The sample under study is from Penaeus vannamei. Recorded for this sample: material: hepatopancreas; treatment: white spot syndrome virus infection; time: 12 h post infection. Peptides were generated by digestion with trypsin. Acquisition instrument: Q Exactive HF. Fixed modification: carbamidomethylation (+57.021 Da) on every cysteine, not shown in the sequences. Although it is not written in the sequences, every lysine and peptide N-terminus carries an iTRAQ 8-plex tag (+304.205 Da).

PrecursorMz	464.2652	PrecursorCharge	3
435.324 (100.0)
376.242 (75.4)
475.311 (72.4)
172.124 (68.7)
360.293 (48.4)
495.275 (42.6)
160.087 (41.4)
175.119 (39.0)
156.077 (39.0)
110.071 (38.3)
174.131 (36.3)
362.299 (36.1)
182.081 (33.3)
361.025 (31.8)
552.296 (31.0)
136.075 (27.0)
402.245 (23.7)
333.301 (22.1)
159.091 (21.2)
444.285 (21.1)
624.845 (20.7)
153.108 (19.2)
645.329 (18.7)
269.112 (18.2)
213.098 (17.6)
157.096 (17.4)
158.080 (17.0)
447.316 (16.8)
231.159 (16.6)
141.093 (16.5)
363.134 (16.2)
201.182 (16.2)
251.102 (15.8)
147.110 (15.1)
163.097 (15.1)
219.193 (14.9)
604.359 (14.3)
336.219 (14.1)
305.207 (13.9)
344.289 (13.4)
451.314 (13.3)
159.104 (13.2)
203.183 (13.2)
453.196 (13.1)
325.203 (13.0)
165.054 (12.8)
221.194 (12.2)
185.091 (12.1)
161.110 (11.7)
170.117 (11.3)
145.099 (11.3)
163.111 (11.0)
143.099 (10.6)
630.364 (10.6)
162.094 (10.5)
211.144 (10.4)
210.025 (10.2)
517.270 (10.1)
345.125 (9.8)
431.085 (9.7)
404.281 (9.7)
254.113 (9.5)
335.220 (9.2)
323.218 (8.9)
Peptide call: RWVQDNIR (90%)
Modified residues: only the fixed ones | Mass error: -3.3 ppm | Bond coverage: 6 of 7 | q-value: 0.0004
Labelled peaks: W immonium at 159.091 | y1 at 175.119 | b1 2+ at 231.159 | y3 at 402.245 | b5 2+ at 495.275 | y4 at 517.270 | b6 2+ at 552.296 | b2-NH3 at 630.364 | y5 at 645.329